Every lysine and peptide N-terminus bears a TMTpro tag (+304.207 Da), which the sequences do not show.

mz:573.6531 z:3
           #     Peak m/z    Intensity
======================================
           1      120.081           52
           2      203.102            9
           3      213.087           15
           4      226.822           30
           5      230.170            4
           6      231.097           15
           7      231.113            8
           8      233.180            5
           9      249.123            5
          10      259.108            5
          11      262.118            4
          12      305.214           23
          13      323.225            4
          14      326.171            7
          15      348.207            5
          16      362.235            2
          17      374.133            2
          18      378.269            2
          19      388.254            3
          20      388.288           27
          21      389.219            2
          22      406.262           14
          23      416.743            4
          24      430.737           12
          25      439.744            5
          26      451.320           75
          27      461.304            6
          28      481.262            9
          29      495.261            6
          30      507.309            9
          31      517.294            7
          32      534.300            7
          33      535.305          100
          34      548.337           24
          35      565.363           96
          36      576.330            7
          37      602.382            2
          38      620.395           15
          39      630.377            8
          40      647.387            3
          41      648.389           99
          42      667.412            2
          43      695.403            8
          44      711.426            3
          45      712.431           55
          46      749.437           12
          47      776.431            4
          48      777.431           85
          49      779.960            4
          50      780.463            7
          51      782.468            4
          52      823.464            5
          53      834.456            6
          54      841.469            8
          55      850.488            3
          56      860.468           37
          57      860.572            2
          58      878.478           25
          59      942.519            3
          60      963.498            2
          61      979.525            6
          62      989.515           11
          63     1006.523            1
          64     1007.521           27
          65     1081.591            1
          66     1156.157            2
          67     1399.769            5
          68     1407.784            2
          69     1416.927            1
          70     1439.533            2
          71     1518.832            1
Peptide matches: {"TELETEFNK": 0.99}
Mods: only the fixed ones; Molecular formula: C64[13C]14H125N13[15N]4O25; Theoretical neutral mass: 1717.9384 Da; Cleavages seen: 8 of 8; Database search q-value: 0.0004; From protein: OmpH protein (ompH, Q6MMX8); Organism: Bdellovibrio bacteriovorus; Measured neutral mass: 1717.937 Da; Order not shown by the fragments: none
Fragment matches:
Imm-F 120.081
int(ET-CO) 203.102
int(ET-H2O) 213.087
int(ET) 231.097
int(FN) 262.118
whole tag 305.214
y3-NH3++ 348.207
a1 378.269
b1 406.262
y1 451.320
a2 507.309
b2-H2O 517.294
b2 535.305
y2-NH3 548.337
y2 565.363
a3 620.395
b3-H2O 630.377
b3 648.389
y3-NH3 695.403
y3 712.431
a4 749.437
b4 777.431
y4-H2O 823.464
y4 841.469
a5 850.488
b5-H2O 860.468
b5 878.478
y5 942.519
a6 979.525
b6-H2O 989.515
b6 1007.521

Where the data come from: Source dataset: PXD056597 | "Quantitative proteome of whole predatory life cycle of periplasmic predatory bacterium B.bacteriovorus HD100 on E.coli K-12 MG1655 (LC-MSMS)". organism=Bdellovibrio bacteriovorus HD100. Conditions of this sample: strain: HD100 and K-12 MG1655; material: cell pellet; genotype: wild type; medium: Ca/HEPES buffer. The sample was digested using trypsin. Tandem mass spectra were obtained on Orbitrap Fusion Lumos.